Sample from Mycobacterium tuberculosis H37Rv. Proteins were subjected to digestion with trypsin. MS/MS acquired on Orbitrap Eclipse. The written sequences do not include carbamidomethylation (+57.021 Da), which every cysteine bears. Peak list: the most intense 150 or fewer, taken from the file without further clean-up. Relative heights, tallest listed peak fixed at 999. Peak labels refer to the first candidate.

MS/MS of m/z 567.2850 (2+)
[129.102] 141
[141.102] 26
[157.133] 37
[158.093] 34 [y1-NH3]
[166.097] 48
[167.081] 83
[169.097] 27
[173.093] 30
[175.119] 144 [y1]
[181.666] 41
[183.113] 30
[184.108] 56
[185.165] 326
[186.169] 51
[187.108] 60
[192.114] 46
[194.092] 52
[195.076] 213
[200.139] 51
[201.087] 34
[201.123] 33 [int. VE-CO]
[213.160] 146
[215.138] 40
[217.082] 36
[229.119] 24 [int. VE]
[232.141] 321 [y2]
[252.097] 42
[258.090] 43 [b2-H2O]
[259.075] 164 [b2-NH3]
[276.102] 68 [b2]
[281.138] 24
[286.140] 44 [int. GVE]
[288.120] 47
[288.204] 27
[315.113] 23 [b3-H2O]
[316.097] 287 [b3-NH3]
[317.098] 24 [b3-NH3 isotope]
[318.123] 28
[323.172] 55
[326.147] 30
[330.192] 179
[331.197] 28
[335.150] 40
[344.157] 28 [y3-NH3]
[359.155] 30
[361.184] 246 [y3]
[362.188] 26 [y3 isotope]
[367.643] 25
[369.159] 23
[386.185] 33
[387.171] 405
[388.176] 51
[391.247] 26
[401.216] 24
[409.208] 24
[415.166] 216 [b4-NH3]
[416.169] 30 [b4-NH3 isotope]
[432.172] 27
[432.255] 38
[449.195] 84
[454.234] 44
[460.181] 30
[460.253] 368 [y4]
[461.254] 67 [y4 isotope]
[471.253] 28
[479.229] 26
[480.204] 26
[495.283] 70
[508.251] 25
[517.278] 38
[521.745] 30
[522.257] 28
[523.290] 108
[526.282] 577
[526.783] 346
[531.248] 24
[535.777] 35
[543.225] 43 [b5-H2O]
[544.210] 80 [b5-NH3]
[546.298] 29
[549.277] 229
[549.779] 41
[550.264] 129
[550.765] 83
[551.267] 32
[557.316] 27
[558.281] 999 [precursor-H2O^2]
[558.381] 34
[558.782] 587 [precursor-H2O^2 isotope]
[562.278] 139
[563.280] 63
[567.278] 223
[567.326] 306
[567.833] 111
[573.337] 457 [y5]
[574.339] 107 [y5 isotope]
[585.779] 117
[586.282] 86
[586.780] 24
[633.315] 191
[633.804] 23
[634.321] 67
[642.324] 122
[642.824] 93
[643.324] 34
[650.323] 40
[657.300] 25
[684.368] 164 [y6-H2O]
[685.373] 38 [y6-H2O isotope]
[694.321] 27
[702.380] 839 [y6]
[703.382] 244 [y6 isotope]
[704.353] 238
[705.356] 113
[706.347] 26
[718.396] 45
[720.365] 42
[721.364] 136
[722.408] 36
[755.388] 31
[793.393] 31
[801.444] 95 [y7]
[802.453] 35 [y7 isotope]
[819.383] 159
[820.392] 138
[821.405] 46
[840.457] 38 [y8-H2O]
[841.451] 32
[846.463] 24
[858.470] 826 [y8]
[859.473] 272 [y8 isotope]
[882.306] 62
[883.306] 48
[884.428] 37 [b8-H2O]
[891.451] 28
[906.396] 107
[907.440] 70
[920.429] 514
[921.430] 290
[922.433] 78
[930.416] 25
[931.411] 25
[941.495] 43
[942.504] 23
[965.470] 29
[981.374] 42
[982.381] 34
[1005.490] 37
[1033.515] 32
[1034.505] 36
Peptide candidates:
#1 QM[Oxidation]GVELVEGR - 99%
Mods: oxidation on M2 | Formula: C46H80N14O17S | Backbone bonds with an ion: 8 of 9 | Protein's organism: Mycobacterium tuberculosis | Neutral mass: 1132.555 Da
Looks chimeric with: VLTDAAINCR (2+, m/z 566.79): b2 213.160, y2 335.150, y3 449.195, y4 562.278, y5 633.315, y6 704.353, y7 819.383, y8 920.429, y9 1033.515